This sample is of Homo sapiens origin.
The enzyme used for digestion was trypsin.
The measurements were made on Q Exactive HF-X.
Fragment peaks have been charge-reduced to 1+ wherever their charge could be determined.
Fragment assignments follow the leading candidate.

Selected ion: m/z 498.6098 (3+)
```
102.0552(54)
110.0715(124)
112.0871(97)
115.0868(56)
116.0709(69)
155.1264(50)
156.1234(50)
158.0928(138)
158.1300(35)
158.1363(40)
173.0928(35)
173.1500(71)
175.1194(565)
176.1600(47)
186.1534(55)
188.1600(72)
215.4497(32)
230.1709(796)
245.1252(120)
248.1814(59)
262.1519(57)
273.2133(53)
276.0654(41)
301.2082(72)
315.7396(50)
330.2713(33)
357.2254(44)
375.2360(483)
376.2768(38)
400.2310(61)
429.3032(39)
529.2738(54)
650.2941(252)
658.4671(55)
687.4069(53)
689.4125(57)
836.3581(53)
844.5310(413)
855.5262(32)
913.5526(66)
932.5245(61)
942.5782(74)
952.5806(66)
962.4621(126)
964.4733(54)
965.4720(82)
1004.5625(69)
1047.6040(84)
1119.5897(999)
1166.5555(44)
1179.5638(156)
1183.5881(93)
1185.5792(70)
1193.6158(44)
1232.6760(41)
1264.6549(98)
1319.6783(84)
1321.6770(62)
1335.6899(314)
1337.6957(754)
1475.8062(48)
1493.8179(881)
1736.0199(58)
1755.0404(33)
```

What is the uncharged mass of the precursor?
The calculation (m/z − 1.00728) × 3 returns 1492.808 Da.

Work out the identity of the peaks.
* 1119.5897 = b6
* 1493.8179 = precursor
* 230.1709 = cleaved tag
* 175.1194 = y1
* 375.2360 = y3
* 844.5310 = b4
* 650.2941 = y5
* 158.0928 = y1-NH3
* 245.1252 = y2-NH3
* 112.0871 = imm R-NH3
* 301.2082 = b1
* 1004.5625 = b5
* 262.1519 = y2
* 658.4671 = b2
* 836.3581 = y7
* 273.2133 = a1
* 1193.6158 = y8
* 357.2254 = y3-H2O
* 1232.6760 = b7

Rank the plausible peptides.
(tmt)-AK(tmt)ADC(cam)DISR, 99%

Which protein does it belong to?
Myosin phosphatase Rho-interacting protein (MPRIP, Q6WCQ1), residues 953 to 961.